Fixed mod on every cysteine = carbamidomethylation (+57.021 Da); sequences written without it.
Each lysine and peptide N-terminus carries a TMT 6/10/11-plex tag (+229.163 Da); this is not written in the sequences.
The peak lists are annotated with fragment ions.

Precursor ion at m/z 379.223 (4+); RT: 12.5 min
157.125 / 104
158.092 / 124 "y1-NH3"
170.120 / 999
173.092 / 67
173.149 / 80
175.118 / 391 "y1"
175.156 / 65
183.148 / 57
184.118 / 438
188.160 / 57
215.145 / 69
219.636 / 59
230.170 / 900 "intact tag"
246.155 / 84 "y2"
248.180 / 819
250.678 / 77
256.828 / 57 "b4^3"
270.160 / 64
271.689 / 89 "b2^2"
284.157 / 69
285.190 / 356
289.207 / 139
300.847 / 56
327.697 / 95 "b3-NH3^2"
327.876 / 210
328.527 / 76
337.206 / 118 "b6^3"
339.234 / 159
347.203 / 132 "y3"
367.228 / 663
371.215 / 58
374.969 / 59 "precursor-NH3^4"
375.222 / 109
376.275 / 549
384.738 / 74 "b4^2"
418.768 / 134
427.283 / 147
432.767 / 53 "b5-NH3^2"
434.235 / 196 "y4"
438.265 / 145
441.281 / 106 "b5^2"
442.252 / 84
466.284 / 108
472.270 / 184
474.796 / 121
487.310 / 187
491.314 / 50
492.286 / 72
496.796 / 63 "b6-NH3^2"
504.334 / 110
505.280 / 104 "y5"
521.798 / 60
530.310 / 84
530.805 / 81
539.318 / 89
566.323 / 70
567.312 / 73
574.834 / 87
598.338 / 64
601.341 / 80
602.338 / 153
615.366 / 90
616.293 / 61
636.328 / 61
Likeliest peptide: RREPIQASTAR
Chance of being right: 0.99
Mods: only the fixed ones
Theoretical neutral mass: 1512.8688 Da
Backbone bonds with an ion: 8 of 10
Protein match: Transcription factor IIIB 90 kDa subunit (BRF1, Q92994)
Residues: 512-522
Species: Homo sapiens

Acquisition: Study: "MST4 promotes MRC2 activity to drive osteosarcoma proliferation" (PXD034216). Organism of origin: Homo sapiens. Sample details: strain: SaOS-2; material: osteosarcoma cells; tmt mix: MST4 overexpression and empty vector control, three replicates each. Proteolytic enzyme: trypsin. Spectra from Orbitrap Fusion, fragmentation method HCD.